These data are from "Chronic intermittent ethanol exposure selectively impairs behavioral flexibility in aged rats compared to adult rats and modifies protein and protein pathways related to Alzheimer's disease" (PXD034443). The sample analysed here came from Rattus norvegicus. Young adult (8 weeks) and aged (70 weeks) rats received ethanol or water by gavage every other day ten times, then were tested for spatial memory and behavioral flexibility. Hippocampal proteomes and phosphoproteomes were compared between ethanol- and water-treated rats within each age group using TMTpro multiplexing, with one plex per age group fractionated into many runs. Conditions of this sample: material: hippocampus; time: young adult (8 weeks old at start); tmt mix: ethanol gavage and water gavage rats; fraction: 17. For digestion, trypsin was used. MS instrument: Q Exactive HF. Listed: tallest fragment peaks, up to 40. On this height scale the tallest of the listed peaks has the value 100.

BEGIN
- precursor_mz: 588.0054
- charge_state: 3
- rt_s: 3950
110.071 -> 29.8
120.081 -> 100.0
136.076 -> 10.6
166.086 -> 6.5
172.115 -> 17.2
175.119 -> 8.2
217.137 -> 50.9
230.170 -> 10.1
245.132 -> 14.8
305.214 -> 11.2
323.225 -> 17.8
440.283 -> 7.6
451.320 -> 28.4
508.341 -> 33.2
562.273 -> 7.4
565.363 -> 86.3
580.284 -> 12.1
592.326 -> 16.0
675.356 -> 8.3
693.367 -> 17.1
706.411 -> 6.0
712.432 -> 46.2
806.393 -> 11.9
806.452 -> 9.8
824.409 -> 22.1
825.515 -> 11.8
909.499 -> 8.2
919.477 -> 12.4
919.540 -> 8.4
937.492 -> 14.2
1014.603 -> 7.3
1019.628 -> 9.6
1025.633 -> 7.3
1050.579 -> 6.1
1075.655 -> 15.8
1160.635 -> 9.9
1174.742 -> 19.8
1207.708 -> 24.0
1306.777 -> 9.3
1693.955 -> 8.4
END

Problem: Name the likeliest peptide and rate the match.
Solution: MLLNQHSLLFGGK(+304.21) (confident)

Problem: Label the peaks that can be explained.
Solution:
- immonium H, 110.071
- immonium F, 120.081
- a2, 217.137
- b2, 245.132
- tag ion, 305.214
- y1, 451.320
- y2, 508.341
- y3, 565.363
- y4, 712.432
- b7-H2O, 806.393
- b7, 824.409
- y5, 825.515
- a8, 909.499
- b8-H2O, 919.477
- b8, 937.492
- y7, 1025.633
- b9, 1050.579

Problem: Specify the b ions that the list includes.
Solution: b2, b7, b8 and b9.

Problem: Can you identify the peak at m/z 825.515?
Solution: The peak at m/z 825.515 is y5: the last 5 residues (LFGGK), charge 1+.

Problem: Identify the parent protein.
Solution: [Pyruvate dehydrogenase (acetyl-transferring)] kinase isozyme 1, mitochondrial (Pdk1, Q63065), residues 193 to 205.